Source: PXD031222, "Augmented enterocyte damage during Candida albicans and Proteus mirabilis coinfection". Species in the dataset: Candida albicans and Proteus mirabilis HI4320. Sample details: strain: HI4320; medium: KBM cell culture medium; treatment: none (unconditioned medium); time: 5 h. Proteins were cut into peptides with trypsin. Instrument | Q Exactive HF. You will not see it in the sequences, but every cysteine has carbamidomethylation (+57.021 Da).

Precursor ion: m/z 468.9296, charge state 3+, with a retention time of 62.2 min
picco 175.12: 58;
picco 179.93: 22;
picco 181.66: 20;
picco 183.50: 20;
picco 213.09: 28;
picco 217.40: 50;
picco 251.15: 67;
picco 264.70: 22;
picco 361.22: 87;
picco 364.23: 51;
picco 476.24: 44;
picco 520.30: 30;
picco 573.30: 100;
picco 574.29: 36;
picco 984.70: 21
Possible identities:
- IHLFHAIPDVSR | 99%
Elemental formula: C65H101N19O16
Calculated mass: 1403.7674 Da
Precursor mass error: -0.3 ppm
Matched intensity: 66%
Bonds covered: 6 of 11
Annotated peaks: 175.12: y1+ | 213.09: int(PD) | 251.15: b2+ | 361.22: y3+ | 364.23: b3+ | 476.24: y4+ | 573.30: y5+